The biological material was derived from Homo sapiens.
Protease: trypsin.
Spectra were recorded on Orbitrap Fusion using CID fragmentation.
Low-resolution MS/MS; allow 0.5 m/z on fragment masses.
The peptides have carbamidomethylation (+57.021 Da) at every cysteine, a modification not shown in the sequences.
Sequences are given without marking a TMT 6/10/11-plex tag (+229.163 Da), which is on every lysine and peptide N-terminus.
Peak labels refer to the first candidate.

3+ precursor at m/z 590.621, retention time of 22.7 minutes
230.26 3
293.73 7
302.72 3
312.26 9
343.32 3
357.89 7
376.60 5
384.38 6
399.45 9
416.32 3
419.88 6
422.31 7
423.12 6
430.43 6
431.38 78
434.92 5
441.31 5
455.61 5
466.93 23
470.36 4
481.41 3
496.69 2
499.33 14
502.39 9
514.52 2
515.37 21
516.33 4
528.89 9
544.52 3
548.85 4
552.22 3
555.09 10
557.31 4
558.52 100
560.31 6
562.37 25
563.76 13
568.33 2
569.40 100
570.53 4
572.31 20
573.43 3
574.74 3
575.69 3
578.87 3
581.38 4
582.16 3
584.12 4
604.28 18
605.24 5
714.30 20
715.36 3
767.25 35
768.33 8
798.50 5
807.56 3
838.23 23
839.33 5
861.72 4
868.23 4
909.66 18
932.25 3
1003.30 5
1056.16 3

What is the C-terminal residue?
Arginine, R.

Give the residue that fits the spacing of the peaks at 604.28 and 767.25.
That is a gap of 162.97, so it matches tyrosine (Y) (residue mass 163.06).

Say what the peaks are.
312.26 y2+ +HR, 441.31 y3+ +E, 604.28 y4+ +Y, 767.25 y5+ +Y, 838.23 y6+ +A, 419.88 y6++, 909.66 y7+ +A, 528.89 y8++ +M[Oxidation], 416.32 b2+ +GE, 515.37 b3+ +V, 714.30 b5+ +AQ, 431.38 b6++ +M[Oxidation], 466.93 b7++ +A, 502.39 b8++ +A, 798.50 b12++, 568.33 b4-H2O+, 516.33 b3+ 13C, 605.24 y4+ 13C, 715.36 b5+ 13C, 768.33 y5+ 13C, 839.33 y6+ 13C

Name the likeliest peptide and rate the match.
1. GEVAQM[Oxidation]AAYYEHR	99%

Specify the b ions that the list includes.
b2, b3, b5, b6, b7, b8 and b12.

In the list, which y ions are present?
y2, y3, y4, y5, y6, y7 and y8.

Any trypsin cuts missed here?
It has none.